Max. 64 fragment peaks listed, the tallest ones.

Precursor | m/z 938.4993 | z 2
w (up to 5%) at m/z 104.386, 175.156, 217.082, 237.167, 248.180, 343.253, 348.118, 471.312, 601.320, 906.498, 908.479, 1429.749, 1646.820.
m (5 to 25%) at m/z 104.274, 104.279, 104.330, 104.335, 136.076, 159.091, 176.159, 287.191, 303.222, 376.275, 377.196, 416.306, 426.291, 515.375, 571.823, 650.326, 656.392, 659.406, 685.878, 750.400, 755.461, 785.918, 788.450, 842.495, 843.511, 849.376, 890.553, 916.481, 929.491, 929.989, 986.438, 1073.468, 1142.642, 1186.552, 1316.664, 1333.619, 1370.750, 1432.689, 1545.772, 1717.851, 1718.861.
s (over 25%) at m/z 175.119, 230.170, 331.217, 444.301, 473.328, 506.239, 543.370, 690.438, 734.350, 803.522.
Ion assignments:
175.12	y1
377.20	y3
506.24	y4
734.35	y6
849.38	y7
986.44	y8
1073.47	y9
1186.55	y10
1333.62	y11
1432.69	y12
1545.77	y13
331.22	b1
444.30	b2
543.37	b3
690.44	b4
803.52	b5
890.55	b6
1142.64	b8
571.82	b8(2+)
1370.75	b10
685.88	b10(2+)
750.40	b11(2+)
785.92	b12(2+)
426.29	b2-H2O
303.22	a1
416.31	a2
515.38	a3
929.49	prec-H2O(2+)
929.99	prec-NH3(2+)
230.17	cleaved tag
Leading candidate: (tmt)-TIVFISHDLDEAMR
ID confidence: high
Also possible: nothing close
Modifications: a TMT 6/10/11-plex tag on the N-terminus; Error: +4.1 ppm; Intensity explained: 64%; Precursor neutral mass: 1874.984 Da; Order taken from the database: L9-D10

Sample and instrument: Taxonomy: Oceanidesulfovibrio marinus. Experimental condition: run type: fraction series; strain: CS1; material: cells. The digest was prepared with trypsin. MS instrument: Q Exactive Plus | fragmentation: HCD.